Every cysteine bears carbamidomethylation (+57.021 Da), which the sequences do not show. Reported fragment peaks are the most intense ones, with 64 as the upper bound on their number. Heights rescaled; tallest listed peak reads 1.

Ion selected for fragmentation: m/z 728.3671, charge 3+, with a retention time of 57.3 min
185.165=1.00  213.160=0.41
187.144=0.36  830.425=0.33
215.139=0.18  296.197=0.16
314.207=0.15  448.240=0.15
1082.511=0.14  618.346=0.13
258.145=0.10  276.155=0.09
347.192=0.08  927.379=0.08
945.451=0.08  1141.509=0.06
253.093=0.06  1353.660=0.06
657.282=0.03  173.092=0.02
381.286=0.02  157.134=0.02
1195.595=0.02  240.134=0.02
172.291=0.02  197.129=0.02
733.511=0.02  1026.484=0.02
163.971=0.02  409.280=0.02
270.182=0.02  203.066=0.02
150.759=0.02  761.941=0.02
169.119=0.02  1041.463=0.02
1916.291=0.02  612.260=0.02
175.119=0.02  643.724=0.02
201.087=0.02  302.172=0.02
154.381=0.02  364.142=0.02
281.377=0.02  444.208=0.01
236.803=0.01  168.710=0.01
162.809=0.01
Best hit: VITLSDSNGTIHDPDGITAEK, probability 0.99
PTMs: none
Monoisotopic mass: 2182.0754 Da
Mass error: +1.9 ppm
Matched intensity: 86%
Cleavages seen: 11 of 20
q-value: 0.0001
Annotation:
185.165=1.00(a2)  213.160=0.41(b2)
187.144=0.36(IT-CO internal)  830.425=0.33(b8)
215.139=0.18(IT internal)  296.197=0.16(b3-H2O)
314.207=0.15(b3)  448.240=0.15(y4)
1082.511=0.14(y10)  618.346=0.13(y6)
258.145=0.10(y2-H2O)  276.155=0.09(y2)
347.192=0.08(y3)  927.379=0.08(none)
945.451=0.08(y9)  1141.509=0.06(none)
253.093=0.06(HD internal)  1353.660=0.06(b13)
657.282=0.03(none)  173.092=0.02(TA internal)
381.286=0.02(none)  157.134=0.02(none)
1195.595=0.02(y11)  240.134=0.02(none)
172.291=0.02(none)  197.129=0.02(IT-H2O internal)
733.511=0.02(none)  1026.484=0.02(none)
163.971=0.02(none)  409.280=0.02(b4-H2O)
270.182=0.02(none)  203.066=0.02(SD internal)
150.759=0.02(none)  761.941=0.02(none)
169.119=0.02(none)  1041.463=0.02(none)
1916.291=0.02(none)  612.260=0.02(none)
175.119=0.02(none)  643.724=0.02(none)
201.087=0.02(AE internal)  302.172=0.02(TLS internal)
154.381=0.02(none)  364.142=0.02(none)
281.377=0.02(none)  444.208=0.01(none)
236.803=0.01(none)  168.710=0.01(none)
162.809=0.01(none)

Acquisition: Protease for the digest: trypsin. Tandem mass spectra were obtained on Q Exactive.